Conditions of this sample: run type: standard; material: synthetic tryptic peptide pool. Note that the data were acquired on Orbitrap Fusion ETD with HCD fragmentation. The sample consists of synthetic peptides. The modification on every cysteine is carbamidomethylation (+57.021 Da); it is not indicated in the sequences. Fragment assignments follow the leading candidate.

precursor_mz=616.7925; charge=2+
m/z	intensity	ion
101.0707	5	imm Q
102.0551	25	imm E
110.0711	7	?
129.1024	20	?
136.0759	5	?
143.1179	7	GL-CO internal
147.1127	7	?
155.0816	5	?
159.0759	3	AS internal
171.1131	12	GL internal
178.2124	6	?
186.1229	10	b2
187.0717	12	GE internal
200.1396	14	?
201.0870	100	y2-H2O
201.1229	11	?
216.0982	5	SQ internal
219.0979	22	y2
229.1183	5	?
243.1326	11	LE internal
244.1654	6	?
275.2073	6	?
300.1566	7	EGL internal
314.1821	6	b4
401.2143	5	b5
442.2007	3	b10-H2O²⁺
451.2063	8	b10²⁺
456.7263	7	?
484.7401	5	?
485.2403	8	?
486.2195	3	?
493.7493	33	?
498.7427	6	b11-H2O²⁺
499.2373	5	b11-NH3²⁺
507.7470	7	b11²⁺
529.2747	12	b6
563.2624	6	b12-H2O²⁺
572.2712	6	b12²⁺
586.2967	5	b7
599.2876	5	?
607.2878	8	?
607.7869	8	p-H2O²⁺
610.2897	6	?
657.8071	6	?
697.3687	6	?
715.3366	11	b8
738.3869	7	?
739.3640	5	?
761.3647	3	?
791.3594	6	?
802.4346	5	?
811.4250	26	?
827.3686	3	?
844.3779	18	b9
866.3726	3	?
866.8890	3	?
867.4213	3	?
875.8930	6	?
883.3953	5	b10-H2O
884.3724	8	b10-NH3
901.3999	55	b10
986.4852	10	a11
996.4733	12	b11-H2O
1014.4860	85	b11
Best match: GKGASQGEEGLEA
Confidence: 99%
Alternative assignments: nothing close
Modified residues: none
Calculated mass: 1231.5681 Da
Precursor mass error: +1.9 ppm
Matched intensity: 67%
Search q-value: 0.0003
Observed mass: 1231.570 Da
Order not shown by the fragments: G1-K2, G3-A4